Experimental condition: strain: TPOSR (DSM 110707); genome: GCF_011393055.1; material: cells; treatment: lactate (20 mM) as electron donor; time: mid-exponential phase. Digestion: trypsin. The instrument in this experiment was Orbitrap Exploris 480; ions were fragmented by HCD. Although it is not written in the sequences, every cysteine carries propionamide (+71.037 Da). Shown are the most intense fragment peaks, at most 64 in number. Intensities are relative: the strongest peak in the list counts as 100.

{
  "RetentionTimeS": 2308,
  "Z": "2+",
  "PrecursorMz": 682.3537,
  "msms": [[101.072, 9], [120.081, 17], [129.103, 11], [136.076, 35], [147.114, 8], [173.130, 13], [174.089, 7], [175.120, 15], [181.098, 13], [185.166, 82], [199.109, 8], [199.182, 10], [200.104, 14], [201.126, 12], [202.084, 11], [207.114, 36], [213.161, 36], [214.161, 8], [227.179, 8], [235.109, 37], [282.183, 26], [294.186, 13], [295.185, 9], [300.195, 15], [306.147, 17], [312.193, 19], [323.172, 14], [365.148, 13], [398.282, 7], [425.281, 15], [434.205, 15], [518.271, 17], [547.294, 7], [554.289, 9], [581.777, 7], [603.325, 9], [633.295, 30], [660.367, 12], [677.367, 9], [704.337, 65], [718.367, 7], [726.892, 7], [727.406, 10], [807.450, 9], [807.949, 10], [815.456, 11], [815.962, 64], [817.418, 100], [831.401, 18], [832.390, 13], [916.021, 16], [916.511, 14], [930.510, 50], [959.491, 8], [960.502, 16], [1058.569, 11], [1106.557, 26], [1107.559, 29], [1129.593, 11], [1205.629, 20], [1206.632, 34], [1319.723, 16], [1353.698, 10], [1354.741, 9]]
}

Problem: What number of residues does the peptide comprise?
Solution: Length: 13 residues.

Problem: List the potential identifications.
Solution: SFAQILADATNGR [99%]

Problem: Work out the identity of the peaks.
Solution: immonium Q (101.072) | immonium F (120.081) | y(1) (175.120) | a(2) (207.114) | b(2) (235.109) | b(3) (306.147) | b(4) (434.205) | y(5) (518.271) | b(5) (547.294) | y(6) (633.295) | b(6) (660.367) | y(7) (704.337) | y(8) (817.418) | y(9) (930.510) | y(10) (1058.569) | y(11) (1129.593)

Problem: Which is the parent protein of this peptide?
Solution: DNA helicase HerA, contains HAS-barrel and ATPase domains (SAMN02745219_03189, A0A1M6LMF1, Desulfofundulus thermosubterraneus), residues 331 to 343.